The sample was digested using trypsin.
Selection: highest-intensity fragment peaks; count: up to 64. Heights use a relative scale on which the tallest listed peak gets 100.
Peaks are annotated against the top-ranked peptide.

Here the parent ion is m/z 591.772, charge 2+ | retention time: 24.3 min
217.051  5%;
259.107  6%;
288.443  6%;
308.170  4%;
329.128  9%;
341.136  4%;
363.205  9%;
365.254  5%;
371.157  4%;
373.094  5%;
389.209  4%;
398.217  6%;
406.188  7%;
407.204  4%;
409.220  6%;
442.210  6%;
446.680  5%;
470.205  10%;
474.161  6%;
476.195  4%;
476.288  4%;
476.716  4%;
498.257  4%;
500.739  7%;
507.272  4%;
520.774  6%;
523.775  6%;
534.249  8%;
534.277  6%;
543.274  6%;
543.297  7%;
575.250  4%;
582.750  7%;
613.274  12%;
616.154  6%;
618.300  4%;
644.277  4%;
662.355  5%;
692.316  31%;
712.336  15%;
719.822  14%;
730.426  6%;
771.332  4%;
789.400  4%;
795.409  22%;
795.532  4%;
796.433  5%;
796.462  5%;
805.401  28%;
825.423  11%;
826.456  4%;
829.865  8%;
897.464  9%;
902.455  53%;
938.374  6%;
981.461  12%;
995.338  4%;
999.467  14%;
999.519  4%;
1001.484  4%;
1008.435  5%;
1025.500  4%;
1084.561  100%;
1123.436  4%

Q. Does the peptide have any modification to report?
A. Yes, specifically phosphorylation on S2 and carbamidomethylation on C9.

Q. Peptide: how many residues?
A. Length: 10 residues.

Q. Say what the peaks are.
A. 902.455 = y8; 692.316 = y6; 805.401 = y7; 534.249 = y4; 406.188 = y3; 1008.435 = b9

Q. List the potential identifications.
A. LS(+79.97)PLTGQAC(+57.02)R
Confidence: very high

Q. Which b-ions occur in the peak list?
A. b9.